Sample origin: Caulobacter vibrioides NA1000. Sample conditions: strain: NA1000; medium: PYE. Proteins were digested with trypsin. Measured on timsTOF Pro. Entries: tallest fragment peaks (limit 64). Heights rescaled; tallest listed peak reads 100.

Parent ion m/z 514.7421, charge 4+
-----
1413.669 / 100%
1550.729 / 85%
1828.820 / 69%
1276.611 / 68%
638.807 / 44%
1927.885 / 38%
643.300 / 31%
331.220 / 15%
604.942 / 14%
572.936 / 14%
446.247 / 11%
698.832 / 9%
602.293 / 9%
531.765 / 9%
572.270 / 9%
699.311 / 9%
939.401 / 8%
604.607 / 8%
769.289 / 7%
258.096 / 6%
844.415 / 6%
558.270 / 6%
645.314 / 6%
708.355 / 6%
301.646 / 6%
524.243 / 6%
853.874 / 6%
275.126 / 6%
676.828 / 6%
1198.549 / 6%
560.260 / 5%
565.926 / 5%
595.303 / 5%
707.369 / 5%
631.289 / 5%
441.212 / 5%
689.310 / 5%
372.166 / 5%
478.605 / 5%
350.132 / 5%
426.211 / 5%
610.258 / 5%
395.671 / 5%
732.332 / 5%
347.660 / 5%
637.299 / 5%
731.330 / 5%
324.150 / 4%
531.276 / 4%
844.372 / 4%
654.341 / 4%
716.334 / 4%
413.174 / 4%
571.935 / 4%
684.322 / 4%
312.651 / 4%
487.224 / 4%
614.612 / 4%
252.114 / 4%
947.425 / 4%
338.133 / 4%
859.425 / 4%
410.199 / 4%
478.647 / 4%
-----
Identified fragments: 275.126 -> internal HH | 331.220 -> y2 | 426.211 -> y11+++ | 446.247 -> y3 | 571.935 -> y14+++ | 572.270 -> y14+++ 13C | 638.807 -> y11++ | 643.300 -> y16+++ | 698.832 -> y12-NH3++ | 1276.611 -> y11 | 1413.669 -> y12 | 1550.729 -> y13 | 1828.820 -> y15 | 1927.885 -> y16
ID: GAVDYHHSEGLVETDDRR
Confidence: 0.99
PTMs: none | Chemical formula: C85H130N28O32 | Calculated monoisotopic mass: 2054.9406 Da | Bonds covered: 8 of 17 | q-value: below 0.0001 | Taxon: Caulobacter vibrioides | Neutral mass: 2054.939 Da